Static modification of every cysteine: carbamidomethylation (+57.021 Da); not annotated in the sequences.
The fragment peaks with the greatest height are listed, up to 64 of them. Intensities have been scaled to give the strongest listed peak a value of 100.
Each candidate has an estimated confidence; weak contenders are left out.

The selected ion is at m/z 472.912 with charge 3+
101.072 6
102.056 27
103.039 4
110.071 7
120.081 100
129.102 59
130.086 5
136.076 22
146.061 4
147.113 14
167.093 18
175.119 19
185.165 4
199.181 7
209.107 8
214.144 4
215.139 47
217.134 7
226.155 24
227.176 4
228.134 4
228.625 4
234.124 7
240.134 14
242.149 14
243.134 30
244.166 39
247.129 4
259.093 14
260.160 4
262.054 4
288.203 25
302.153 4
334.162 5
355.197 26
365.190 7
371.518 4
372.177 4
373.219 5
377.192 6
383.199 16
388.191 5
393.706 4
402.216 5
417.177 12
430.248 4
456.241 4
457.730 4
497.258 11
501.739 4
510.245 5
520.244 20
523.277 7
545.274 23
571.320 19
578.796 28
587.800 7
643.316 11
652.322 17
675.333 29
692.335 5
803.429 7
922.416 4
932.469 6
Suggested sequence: LEELEKEEELR
Confidence: confident, 99%
Theoretical neutral mass: 1415.7144 Da | Intensity explained: 32% | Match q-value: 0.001 | Protein: GTP-binding protein 4 (GTPBP4, Q9BZE4) | Protein's organism: Homo sapiens
Explained peaks: y1 (175.119) | y2 (288.203) | y5 (675.333) | y6 (803.429) | y6²⁺ (402.216) | y7 (932.469) | y8²⁺ (523.277) | y9²⁺ (587.800) | y10²⁺ (652.322) | b2 (243.134) | b3 (372.177) | y6-NH3²⁺ (393.706) | y7-H2O²⁺ (457.730) | y9-H2O²⁺ (578.796) | y10-H2O²⁺ (643.316) | a2 (215.139) | immonium E (102.056)

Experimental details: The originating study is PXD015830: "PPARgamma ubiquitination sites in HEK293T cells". The sample derives from Homo sapiens. The protease used was trypsin. Spectrometer: Q Exactive.